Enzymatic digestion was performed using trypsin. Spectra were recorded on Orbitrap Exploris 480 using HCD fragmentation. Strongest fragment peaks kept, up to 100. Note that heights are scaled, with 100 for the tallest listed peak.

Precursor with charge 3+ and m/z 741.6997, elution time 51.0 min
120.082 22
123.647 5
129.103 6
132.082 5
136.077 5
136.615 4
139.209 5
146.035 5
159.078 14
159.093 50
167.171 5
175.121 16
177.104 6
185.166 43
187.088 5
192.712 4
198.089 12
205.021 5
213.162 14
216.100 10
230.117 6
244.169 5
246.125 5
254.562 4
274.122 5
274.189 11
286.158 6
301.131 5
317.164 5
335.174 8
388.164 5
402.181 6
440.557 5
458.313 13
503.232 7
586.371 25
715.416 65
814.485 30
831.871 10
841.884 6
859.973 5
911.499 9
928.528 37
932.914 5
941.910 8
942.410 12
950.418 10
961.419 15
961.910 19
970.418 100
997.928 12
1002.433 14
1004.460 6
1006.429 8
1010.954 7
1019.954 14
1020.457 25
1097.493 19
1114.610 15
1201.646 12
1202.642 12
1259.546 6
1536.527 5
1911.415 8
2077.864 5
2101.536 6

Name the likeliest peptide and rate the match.
GTGFGTGSTQQSWNVEQALVR (prob. 0.99)

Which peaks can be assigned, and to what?
immonium F (120.082) | b2 (159.078) | immonium W (159.093) | y1 (175.121) | internal-LV-28 (185.166) | b3-18 (198.089) | internal-LV (213.162) | b3 (216.100) | internal-TQ (230.117) | internal-SW-28 (246.125) | internal-SW (274.122) | y2 (274.189) | internal-WN (301.131) | internal-SWN (388.164) | b5-18 (402.181) | y4 (458.313) | b6-18 (503.232) | y5 (586.371) | y6 (715.416) | y7 (814.485) | y8-17 (911.499) | y8 (928.528) | b11-18 (1004.460) | y9 (1114.610) | y10 (1201.646) | y10 isotope (1202.642)

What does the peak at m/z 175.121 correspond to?
That peak, m/z 175.121, is y1: the last residue (R), charge 1+.

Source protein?
LOW QUALITY PROTEIN: baculoviral IAP repeat-containing protein 6-like (LOC113492500, A0A7E5VBV7), residues 3788 to 3808 (shared; other genes: 1).